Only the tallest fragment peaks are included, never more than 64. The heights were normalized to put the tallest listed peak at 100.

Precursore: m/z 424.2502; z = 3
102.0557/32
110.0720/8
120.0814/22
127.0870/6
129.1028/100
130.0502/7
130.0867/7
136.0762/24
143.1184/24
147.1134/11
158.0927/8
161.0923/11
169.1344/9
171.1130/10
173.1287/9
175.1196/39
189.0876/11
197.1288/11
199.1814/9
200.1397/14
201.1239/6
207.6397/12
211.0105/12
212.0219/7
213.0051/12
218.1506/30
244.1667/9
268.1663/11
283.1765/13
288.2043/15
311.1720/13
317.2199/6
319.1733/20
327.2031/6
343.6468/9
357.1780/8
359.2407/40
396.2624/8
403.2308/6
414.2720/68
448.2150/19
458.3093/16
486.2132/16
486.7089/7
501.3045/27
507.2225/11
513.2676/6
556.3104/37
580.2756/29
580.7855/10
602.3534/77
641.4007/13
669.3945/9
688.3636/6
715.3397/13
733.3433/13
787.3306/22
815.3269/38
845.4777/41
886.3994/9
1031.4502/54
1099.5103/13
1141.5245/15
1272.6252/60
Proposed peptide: AKGLEGITSPVAK
Probability: 0.99
Elemental formula: C56H99N15O18; Error: -0.4 ppm; Matched intensity: 38%; Neutral mass: 1269.729 Da; Residues the ladder does not order: A1-K2, G3-G6
Assignments: imm E 102.06; y1-H2O 129.10; y1-NH3 130.09; y1 147.11; b2 200.14; y2-NH3 201.12; y4^2 207.64; y2 218.15; internal-PVA 268.17; y3 317.22; internal-GLEG 357.18; y4-H2O 396.26; y4 414.27; y5 501.30; b6 556.31; y6 602.35; a7 641.40; b7 669.39

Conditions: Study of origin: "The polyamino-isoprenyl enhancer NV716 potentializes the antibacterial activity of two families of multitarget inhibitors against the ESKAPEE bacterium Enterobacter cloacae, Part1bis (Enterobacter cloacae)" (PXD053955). Organism of origin: Enterobacter cloacae. The sample: strain: ATCC 23355; material: cell lysate; extract: streptavidin enrichment of click-labelled proteins. For digestion, trypsin was used. Mass spectrometer used: Q Exactive Plus. Charge deconvolution was applied to those fragments whose charge was readable.